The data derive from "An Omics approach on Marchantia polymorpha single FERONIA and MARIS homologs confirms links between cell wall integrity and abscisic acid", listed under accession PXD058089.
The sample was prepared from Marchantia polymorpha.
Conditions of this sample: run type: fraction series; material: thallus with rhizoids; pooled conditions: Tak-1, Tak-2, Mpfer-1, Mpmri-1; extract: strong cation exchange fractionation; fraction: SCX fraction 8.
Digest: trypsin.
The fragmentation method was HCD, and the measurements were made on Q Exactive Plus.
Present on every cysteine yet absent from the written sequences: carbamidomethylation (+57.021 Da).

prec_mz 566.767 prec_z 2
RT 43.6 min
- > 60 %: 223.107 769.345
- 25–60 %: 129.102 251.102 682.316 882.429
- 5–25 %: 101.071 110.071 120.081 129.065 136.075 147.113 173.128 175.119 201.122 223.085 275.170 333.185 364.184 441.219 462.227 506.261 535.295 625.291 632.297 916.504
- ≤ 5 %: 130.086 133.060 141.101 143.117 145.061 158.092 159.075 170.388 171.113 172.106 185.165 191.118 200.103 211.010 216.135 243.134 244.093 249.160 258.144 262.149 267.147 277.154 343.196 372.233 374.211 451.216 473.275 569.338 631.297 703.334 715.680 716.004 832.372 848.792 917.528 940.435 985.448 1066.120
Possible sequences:
* SYISGYQ(deam)ASR | high, 99%
Modifications: deamidation on Q7 | Chemical formula: C49H73N13O18 | Monoisotopic mass: 1131.5197 Da | Protein match: Translation elongation factor EF1B beta/delta subunit guanine nucleotide exchange domain-containing protein (MARPO_0064s0033, A0A2R6WR75) | Location: 25-34 | Order not fixed by the main ion series: S1-Y2
Labelled peaks: 769.345 is y7 | 223.107 is a2 | 251.102 is b2 | 882.429 is y8 | 682.316 is y6 | 136.075 is Y immonium | 175.119 is y1 | 201.122 is int IS | 462.227 is y4 | 173.128 is int IS-CO | 625.291 is y5 | 364.184 is b3 | 333.185 is y3 | 258.144 is int ISG | 249.160 is int YI-CO | 262.149 is y2 | 159.075 is int AS | 145.061 is int SG | 158.092 is y1-NH3 | 451.216 is b4 | 277.154 is int YI